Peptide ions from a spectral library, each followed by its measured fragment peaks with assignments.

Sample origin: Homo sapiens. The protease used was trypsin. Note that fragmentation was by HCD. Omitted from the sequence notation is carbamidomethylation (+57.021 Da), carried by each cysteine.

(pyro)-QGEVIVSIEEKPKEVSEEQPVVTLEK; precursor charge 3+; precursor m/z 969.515
102.06	5	imm E
110.07	3	?
129.10	29	y1-H2O
130.05	4	?
130.09	5	y1-NH3
147.11	8	y1
169.06	4	b2
169.13	9	internal PV-CO
173.13	11	internal SI-CO
183.11	7	internal SI-H2O
185.16	8	internal VI-CO
187.11	3	internal VS
187.14	3	internal TL-CO
197.13	9	internal PV
201.12	10	internal SI
213.16	5	internal VI
215.14	6	internal TL
226.12	3	internal QP
226.15	5	internal KP
229.12	4	internal EV
240.13	15	?
241.08	3	internal EE-H2O
243.13	5	internal IE
258.14	12	y2-H2O
259.09	6	internal EE
270.11	5	a3
276.15	8	y2
282.18	7	internal IVS-H2O
296.20	7	internal PVV
298.10	34	b3
300.19	4	internal IVS
326.14	4	?
330.16	5	internal SIE
351.17	19	?
358.14	18	?
369.18	70	a4
372.18	3	internal IEE
379.16	6	b4-H2O
379.23	5	?
389.24	7	y3
397.17	100	b4
429.22	5	?
457.21	6	?
459.21	6	internal SIEE
482.26	21	a5
490.29	22	y4
510.26	35	b5
529.32	4	?
589.35	12	y5
609.32	5	b6
785.48	25	y7
856.46	4	y15(2+)
896.51	4	y8-NH3
920.50	5	y16(2+)
927.45	7	?
1040.56	6	?
1042.58	4	y9
1149.61	11	y20(2+)
1199.14	9	y21(2+)
1258.65	8	y11
1357.72	5	y12
1365.61	4	?
1513.74	4	?
1711.91	13	y15
Assignment confidence: 0.99